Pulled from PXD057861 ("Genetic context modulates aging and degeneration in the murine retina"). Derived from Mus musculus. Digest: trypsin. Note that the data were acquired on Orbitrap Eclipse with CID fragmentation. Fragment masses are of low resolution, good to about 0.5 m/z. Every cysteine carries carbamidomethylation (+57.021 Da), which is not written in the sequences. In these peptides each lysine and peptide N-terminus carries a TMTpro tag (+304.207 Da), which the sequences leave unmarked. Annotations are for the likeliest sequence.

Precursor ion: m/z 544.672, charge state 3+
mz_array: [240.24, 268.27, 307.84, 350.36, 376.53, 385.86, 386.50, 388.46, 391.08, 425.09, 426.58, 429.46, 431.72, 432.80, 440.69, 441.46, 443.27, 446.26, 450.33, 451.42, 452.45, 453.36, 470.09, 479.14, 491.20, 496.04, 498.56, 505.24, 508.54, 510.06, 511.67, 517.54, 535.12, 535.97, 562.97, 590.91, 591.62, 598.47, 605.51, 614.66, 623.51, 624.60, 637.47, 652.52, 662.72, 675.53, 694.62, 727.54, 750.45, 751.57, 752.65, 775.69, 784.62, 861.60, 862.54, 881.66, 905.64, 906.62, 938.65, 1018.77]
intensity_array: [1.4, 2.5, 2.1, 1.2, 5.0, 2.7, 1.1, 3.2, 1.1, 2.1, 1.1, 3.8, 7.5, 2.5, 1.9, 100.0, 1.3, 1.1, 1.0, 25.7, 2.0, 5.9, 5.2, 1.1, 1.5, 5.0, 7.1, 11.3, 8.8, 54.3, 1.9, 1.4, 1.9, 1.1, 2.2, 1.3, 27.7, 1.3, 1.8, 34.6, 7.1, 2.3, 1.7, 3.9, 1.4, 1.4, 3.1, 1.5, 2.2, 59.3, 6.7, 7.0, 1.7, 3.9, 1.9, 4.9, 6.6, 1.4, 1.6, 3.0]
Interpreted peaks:
ion	m/z
y1 +K	451.42
y2²⁺ +Y	307.84
y4 +GL	784.62
y5 +P	881.66
y5²⁺	441.46
b2 +VT	505.24
b3 +F	652.52
b4 +V	751.57
b5²⁺ +P	425.09
b6 +G	905.64
b6²⁺	453.36
b7 +L	1018.77
b7²⁺	510.06
b8²⁺ +Y	591.62
y2 or y8²⁺	614.66
y1 13C	452.45
b4 13C	752.65
b6 13C	906.62
ID: VTFVPGLYK
Reliability: 99%
Other possibilities: none found
Modifications: only the fixed ones
Calculated mass: 1630.9944 Da
Cleavages seen: 7 of 8
Observed mass: 1630.994 Da